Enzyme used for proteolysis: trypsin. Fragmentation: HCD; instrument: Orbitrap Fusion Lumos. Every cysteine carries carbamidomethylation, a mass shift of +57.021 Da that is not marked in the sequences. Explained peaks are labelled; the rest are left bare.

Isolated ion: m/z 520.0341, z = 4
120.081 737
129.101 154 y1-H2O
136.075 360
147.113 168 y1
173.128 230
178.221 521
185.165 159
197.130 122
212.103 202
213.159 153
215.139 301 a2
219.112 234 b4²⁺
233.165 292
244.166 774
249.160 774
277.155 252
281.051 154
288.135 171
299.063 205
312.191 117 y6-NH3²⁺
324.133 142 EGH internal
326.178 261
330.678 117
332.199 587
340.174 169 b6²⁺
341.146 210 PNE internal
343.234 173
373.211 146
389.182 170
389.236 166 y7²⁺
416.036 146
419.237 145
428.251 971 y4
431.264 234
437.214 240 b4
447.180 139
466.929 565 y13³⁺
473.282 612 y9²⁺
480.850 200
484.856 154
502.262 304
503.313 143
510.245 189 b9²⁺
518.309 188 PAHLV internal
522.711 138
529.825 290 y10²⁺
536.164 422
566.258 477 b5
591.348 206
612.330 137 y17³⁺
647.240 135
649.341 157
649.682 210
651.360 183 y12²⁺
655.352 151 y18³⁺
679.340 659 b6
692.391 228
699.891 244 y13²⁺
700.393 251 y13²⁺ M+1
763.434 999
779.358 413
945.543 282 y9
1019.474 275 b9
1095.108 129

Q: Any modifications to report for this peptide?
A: Modifications to report: none.

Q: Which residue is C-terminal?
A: Lysine, i.e. K.

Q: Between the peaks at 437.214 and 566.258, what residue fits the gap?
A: The gap equals 129.044 and corresponds to glutamate (E), which has a residue mass of 129.043.

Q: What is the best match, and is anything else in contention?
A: LEGHELPNELPAHLVPPSK (prob. 98%)

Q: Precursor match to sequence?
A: Calculation gives m/z 520.0324, hence an error of +3.3 ppm.